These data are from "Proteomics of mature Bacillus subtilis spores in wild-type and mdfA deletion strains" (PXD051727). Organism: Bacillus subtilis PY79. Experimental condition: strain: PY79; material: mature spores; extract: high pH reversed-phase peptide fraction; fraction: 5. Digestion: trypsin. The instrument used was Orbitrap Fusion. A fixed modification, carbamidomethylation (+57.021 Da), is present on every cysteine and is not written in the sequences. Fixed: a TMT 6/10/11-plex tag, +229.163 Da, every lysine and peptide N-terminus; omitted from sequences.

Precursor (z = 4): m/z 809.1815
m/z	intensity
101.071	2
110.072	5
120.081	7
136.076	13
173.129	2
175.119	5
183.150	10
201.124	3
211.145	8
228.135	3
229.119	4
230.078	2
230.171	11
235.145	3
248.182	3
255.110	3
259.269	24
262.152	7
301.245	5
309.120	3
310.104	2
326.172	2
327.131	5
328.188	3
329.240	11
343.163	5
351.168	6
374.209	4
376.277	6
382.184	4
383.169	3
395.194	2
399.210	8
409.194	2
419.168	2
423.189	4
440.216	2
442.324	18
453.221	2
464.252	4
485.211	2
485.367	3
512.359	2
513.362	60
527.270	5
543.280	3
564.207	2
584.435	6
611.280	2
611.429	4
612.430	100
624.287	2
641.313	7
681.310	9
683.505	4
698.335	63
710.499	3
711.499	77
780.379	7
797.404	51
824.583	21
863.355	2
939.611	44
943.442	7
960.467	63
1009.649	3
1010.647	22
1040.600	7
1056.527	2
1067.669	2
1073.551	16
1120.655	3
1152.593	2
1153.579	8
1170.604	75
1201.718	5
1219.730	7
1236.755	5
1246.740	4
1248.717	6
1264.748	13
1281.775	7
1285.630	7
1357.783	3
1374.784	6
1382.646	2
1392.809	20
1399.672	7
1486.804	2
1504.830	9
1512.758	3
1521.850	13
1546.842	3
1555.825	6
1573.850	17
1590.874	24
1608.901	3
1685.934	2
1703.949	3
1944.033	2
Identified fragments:
m/z 612.430: b4
m/z 711.499: b5
m/z 1170.604: y10
m/z 698.335: y6
m/z 960.467: y8
m/z 513.362: b3
m/z 797.404: y7
m/z 939.611: b7
m/z 1590.874: b14-H2O
m/z 1010.647: b8
m/z 824.583: b6
m/z 1392.809: b12
m/z 442.324: b2
m/z 1073.551: y9
m/z 1264.748: b11
m/z 136.076: imm Y
m/z 1521.850: b13
m/z 230.171: cleaved tag
m/z 329.240: b1
m/z 183.150: int. PL-CO
m/z 1504.830: b13-NH3
m/z 681.310: y6-NH3
m/z 211.145: int. PL
m/z 399.210: y3
m/z 1153.579: y10-NH3
m/z 1399.672: y12
m/z 943.442: y8-NH3
m/z 1285.630: y11
m/z 641.313: y5
m/z 780.379: y7-NH3
m/z 262.152: y2
m/z 584.435: a4
m/z 301.245: a1
m/z 175.119: y1
m/z 1236.755: a11
m/z 343.163: int. LND
m/z 327.131: int. NDP
m/z 110.072: imm H
m/z 527.270: y4
m/z 1246.740: b11-H2O
m/z 374.209: int. PLY
m/z 229.119: int. LD
m/z 382.184: y3-NH3
m/z 683.505: a5
m/z 255.110: int. GT(-h2o)N
m/z 383.169: int. GT(-h2o)NQ
m/z 485.367: a3
m/z 201.124: int. SL
m/z 328.188: int. VLD
m/z 1512.758: y13
m/z 1703.949: b15-H2O
m/z 228.135: int. LN
m/z 1486.804: b26++
m/z 326.172: int. DPL
m/z 230.078: int. ND
m/z 101.071: imm Q
m/z 1067.669: b9
m/z 1382.646: y12-NH3
m/z 1056.527: y9-NH3
m/z 1152.593: y10-H2O
m/z 440.216: int. LNDP
m/z 173.129: int. SL-CO
m/z 624.287: y5-NH3
Putative IDs: {"VLAVVLDAGT(-h2o)NQESLLNDPLYVGNQHSR": "high"}
Mods: dehydration on T10
Formula: C139[13C]4H230N39[15N]O45
Theoretical neutral mass: 3232.7043 Da
Intensity explained: 84%
Bond coverage: 25 of 27
From protein: NAD-dependent malic enzyme 3 (malS, O34389)
Location: 193-220
Measured neutral mass: 3232.697 Da
Stretches of unproven order: T10-N11, S14-L15